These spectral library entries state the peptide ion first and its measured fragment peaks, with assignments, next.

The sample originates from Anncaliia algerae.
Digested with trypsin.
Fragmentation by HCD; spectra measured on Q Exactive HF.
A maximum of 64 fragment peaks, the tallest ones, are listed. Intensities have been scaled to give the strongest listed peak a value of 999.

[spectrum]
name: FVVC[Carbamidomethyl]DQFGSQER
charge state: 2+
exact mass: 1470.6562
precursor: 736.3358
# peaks
• 101.003: 219
• 102.056: 120 = immonium E
• 107.569: 110
• 110.071: 367
• 120.081: 861 = immonium F
• 129.102: 515
• 130.086: 221
• 133.042: 157 = immonium C(cam)
• 136.075: 325
• 138.333: 112
• 147.112: 364
• 175.119: 360 = y1
• 185.162: 122
• 207.111: 169
• 217.213: 245
• 219.148: 999 = a2
• 244.129: 137
• 247.143: 787 = b2
• 247.191: 116
• 252.109: 147
• 260.104: 155 = int(VC[Carbamidomethyl])
• 261.156: 265
• 426.935: 154
• 433.204: 232
• 435.453: 124
• 479.238: 162
• 504.894: 279
• 576.270: 417 = y5
• 681.776: 170
• 723.339: 436 = y6
• 851.395: 180 = y7
• 966.420: 312 = y8
• 1126.446: 441 = y9
• 1225.520: 239 = y10
ID confidence: 99%